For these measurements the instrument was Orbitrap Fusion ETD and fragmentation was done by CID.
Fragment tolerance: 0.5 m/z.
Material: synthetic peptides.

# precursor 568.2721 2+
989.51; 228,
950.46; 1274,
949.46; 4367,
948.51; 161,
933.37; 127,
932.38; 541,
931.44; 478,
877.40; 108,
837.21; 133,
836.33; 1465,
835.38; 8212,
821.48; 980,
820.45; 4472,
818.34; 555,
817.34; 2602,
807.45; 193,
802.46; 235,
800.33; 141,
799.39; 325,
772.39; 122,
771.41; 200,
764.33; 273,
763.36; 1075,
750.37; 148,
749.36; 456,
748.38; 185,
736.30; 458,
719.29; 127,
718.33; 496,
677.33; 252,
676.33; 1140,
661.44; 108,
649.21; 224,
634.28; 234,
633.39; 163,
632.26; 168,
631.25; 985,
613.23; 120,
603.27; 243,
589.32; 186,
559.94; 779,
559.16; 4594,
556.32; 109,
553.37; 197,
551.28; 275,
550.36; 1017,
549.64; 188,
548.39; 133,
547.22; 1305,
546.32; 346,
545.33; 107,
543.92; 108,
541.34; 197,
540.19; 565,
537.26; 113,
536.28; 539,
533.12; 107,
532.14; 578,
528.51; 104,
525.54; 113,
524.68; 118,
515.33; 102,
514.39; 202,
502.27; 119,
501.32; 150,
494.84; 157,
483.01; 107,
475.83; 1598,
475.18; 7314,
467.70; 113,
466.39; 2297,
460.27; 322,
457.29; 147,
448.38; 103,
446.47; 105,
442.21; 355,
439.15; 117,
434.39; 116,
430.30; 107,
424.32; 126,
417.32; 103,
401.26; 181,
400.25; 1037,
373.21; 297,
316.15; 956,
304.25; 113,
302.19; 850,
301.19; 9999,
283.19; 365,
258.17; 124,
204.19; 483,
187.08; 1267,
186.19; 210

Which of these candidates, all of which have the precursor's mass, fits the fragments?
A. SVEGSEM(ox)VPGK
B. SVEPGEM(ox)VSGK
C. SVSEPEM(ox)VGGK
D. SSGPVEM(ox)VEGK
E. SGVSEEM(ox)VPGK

Answer A: SVEGSEM(ox)VPGK. Tally of matched b and y ions: 19 for A, 10 for B, 7 for C, 5 for D and 13 for E.

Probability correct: 99%
Marked peaks: y2 (204.19); y3 (301.19); y4 (400.25); y5 (547.22); y6 (676.33); y7 (763.36); y8 (820.45); y9 (949.46); y9^2 (475.18); b2 (187.08); b3 (316.15); b4 (373.21); b5 (460.27); b7 (736.30); b8 (835.38); b10 (989.51); y2-H2O (186.19); y3-H2O (283.19); y8-H2O (802.46); y9-H2O (931.44); y9-H2O^2 (466.39); b5-H2O (442.21); b7-H2O (718.33); b8-H2O (817.34); precursor-H2O^2 (559.16); y4 13C (401.26); y5 13C (548.39); y6 13C (677.33); b7-H2O 13C (719.29); y7 13C (764.33); y8 13C (821.48); b8 13C (836.33); y9 13C (950.46)